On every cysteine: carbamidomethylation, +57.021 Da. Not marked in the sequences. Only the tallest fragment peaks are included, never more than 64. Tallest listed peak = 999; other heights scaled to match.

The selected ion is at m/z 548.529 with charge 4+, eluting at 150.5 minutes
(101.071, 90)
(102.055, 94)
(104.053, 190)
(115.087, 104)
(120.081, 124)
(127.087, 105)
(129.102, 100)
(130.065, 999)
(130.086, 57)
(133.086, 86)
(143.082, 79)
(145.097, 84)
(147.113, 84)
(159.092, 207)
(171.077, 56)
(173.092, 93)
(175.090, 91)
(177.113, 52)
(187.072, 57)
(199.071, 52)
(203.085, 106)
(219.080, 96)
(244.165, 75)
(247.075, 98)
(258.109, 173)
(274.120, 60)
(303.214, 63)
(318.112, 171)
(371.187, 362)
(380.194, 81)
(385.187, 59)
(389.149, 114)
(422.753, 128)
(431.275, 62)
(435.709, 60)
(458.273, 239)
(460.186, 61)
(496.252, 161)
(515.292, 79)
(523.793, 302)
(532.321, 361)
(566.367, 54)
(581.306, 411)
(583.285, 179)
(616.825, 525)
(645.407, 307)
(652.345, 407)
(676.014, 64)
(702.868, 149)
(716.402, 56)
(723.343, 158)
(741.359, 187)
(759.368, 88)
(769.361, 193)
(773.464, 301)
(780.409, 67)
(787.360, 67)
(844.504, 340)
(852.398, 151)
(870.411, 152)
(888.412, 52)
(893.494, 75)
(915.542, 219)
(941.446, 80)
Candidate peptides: {"EDLRSWTAADMAAQITQRK": 0.99}
Modifications: none | Monoisotopic mass: 2190.0852 Da
Explained peaks:
y11 2+: 616.83
y10 2+: 581.31
y12 2+: 652.35
y4: 532.32
y7: 844.50
y5: 645.41
y9 2+: 523.79
y6: 773.46
y8 2+: 458.27
y8: 915.54
immonium W: 159.09
b6-H2O: 769.36
immonium M: 104.05
b5-H2O: 583.29
int AAD: 258.11
int ADM: 318.11
b4-H2O: 496.25
b7-H2O: 870.41
y13 2+: 702.87
y7 2+: 422.75
int AADM: 389.15
int MA: 203.09
int AA-CO: 115.09
y1-H2O: 129.10
int DM: 247.08
int DM-CO: 219.08
a1: 102.06
int TA: 173.09
int MA-CO: 175.09
immonium Q: 101.07
y1: 147.11
int TA-CO: 145.10
b8-H2O: 941.45
y4-NH3: 515.29
int AA: 143.08
y2: 303.21
y3: 431.28
b7-H2O 2+: 435.71
int SW: 274.12
b6-H2O 2+: 385.19
y1-NH3: 130.09
int AD: 187.07

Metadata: The sample analysed here came from Homo sapiens. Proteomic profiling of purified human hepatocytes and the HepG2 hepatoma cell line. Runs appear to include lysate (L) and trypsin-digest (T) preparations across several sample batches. Method used for fragmentation: HCD.